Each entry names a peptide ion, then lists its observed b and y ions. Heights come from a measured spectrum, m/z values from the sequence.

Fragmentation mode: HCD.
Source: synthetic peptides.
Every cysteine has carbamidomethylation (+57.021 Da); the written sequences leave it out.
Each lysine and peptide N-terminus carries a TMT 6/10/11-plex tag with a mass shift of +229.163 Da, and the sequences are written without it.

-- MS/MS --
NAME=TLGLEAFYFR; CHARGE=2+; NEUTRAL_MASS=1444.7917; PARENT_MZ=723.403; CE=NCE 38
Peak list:
175.119; 999 (y1)
331.218; 789 (b1)
814.487; 709 (b6)
743.450; 639 (b5)
703.356; 500 (y5)
961.556; 480 (b7)
1002.504; 340 (y8)
444.302; 310 (b2)
501.323; 310 (b3)
1115.588; 310 (y9)
614.407; 290 (b4)
1124.619; 160 (b8)
322.187; 150 (y2)
832.399; 120 (y6)
485.251; 100 (y3)
1271.687; 100 (b9)
632.319; 80 (y4)
945.483; 70 (y7)
473.245; 10 (y7 2+)

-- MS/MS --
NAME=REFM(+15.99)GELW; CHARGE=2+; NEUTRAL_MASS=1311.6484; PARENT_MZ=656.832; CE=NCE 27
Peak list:
554.787; 999 (b7 2+)
498.245; 779 (b6 2+)
205.097; 350 (y1)
995.482; 220 (b6)
318.181; 200 (y2)
1108.566; 200 (b7)
405.212; 60 (b4 2+)
515.314; 60 (b2)
386.271; 40 (b1)
662.382; 40 (b3)
433.723; 20 (b5 2+)
798.349; 20 (y6)
809.418; 20 (b4)
866.439; 20 (b5)

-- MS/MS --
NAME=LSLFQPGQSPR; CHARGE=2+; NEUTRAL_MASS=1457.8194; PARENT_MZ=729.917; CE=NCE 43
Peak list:
430.286; 999 (b2)
543.370; 859 (b3)
343.254; 719 (b1)
690.439; 629 (b4)
818.497; 619 (b5)
641.337; 599 (y6)
175.119; 559 (y1)
272.172; 440 (y2)
1116.580; 350 (y10)
916.464; 300 (y8)
1029.548; 190 (y9)
359.204; 180 (y3)
769.395; 150 (y7)

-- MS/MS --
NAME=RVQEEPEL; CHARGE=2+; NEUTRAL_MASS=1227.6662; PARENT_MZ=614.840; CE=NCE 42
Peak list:
436.245; 999 (b5 2+)
484.772; 819 (b6 2+)
371.724; 579 (b4 2+)
549.293; 410 (b7 2+)
742.441; 370 (b4)
871.484; 370 (b5)
358.197; 270 (y3)
386.271; 260 (b1)
485.340; 150 (b2)
132.102; 140 (y1)
613.398; 100 (b3)
261.145; 80 (y2)
1097.579; 40 (b7)

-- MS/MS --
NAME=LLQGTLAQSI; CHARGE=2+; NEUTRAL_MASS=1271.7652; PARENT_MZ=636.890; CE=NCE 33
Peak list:
742.466; 999 (b5)
855.550; 809 (b6)
926.587; 789 (b7)
219.134; 599 (y2)
584.397; 270 (b3)
1054.646; 260 (b8)
132.102; 230 (y1)
641.418; 210 (b4)
456.338; 200 (b2)
347.193; 120 (y3)
343.254; 110 (b1)
418.230; 20 (y4)
531.314; 20 (y5)

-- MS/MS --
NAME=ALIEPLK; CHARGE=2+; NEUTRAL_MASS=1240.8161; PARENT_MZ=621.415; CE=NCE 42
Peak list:
301.207; 999 (b1)
414.291; 989 (b2)
586.413; 809 (y3)
376.276; 619 (y1)
527.375; 390 (b3)
656.418; 380 (b4)
715.455; 150 (y4)
489.360; 100 (y2)
828.539; 70 (y5)
753.471; 40 (b5)
941.623; 40 (y6)
866.555; 20 (b6)

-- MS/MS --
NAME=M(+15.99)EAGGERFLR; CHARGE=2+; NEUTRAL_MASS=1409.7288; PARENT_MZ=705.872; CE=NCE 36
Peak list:
175.119; 999 (y1)
1034.538; 410 (y9)
905.495; 390 (y8)
435.271; 370 (y3)
591.373; 350 (y4)
453.251; 190 (y8 2+)
517.773; 130 (y9 2+)
834.458; 130 (y7)
377.206; 120 (b1)
506.248; 120 (b2)
820.371; 120 (b6)
1236.624; 120 (b9)
288.203; 100 (y2)
618.816; 100 (b9 2+)
577.285; 80 (b3)
777.437; 60 (y6)
417.733; 50 (y7 2+)
488.740; 40 (b7 2+)
562.274; 40 (b8 2+)
720.415; 30 (y5)
976.472; 30 (b7)

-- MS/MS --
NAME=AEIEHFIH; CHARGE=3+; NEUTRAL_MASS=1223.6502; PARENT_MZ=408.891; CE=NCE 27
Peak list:
430.250; 999 (b2)
156.077; 799 (y1)
405.221; 779 (b5 2+)
672.377; 659 (b4)
543.334; 559 (b3)
277.148; 509 (y4 2+)
416.229; 320 (y3)
553.288; 320 (y4)
478.756; 300 (b6 2+)
269.161; 210 (y2)
398.211; 170 (y6 2+)
301.207; 120 (b1)
535.298; 110 (b7 2+)
682.331; 80 (y5)
809.435; 60 (b5)
341.669; 40 (y5 2+)

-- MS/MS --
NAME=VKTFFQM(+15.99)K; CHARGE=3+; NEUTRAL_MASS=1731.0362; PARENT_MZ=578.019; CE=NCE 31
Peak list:
467.810; 999 (b4 2+)
541.344; 779 (b5 2+)
605.373; 779 (b6 2+)
394.276; 410 (b3 2+)
376.276; 360 (y1)
651.370; 240 (y3)
798.438; 240 (y4)
523.311; 230 (y2)
343.752; 220 (b2 2+)
329.239; 190 (b1)
702.410; 160 (y7 2+)
678.891; 130 (b7 2+)
934.613; 100 (b4)
1081.681; 80 (b5)
945.507; 70 (y5)
1356.775; 70 (b7)
686.497; 60 (b2)
1046.554; 60 (y6)
326.189; 50 (y3 2+)
1209.740; 50 (b6)
399.723; 30 (y4 2+)

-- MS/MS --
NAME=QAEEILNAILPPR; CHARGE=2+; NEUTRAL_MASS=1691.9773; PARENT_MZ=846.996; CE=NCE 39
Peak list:
687.351; 999 (b4)
800.435; 949 (b5)
369.224; 929 (y3)
358.229; 729 (b1)
1098.599; 709 (b8)
1335.763; 599 (y12)
1027.562; 509 (b7)
913.519; 460 (b6)
558.308; 400 (b3)
175.119; 360 (y1)
429.266; 290 (b2)
1135.683; 290 (y10)
1006.641; 280 (y9)
1211.683; 280 (b9)
482.309; 260 (y4)
1264.726; 260 (y11)
893.557; 220 (y8)
780.473; 160 (y7)
666.430; 140 (y6)
272.172; 120 (y2)
1324.767; 120 (b10)
595.393; 90 (y5)

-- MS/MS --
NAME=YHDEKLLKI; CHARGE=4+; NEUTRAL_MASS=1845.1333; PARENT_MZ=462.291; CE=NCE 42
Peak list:
323.163; 999 (b3 2+)
489.360; 649 (y2)
393.234; 629 (b1)
265.650; 569 (b2 2+)
387.685; 490 (b4 2+)
377.878; 480 (b5 3+)
566.314; 270 (b5 2+)
602.444; 270 (y3)
530.292; 210 (b2)
645.319; 180 (b3)
536.897; 90 (y5 2+)
715.528; 90 (y4)
658.931; 70 (y7 2+)
601.418; 60 (y6 2+)
415.573; 50 (b6 3+)
622.856; 50 (b6 2+)
774.362; 50 (b4)
132.102; 30 (y1)
679.398; 10 (b7 2+)

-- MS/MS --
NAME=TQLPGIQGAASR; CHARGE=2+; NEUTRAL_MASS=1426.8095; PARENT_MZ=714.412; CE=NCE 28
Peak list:
572.361; 999 (b3)
856.464; 839 (y9)
459.276; 490 (b2)
331.218; 340 (b1)
175.119; 210 (y1)
1097.606; 140 (y11)
969.548; 130 (y10)
839.519; 100 (b6)
589.305; 80 (y6)
967.577; 80 (b7)
461.247; 60 (y5)
726.435; 60 (b5)
1166.673; 60 (b10)
759.411; 50 (y8)
1095.636; 40 (b9)
262.151; 30 (y2)
669.413; 30 (b4)
404.225; 20 (y4)
428.735; 20 (y9 2+)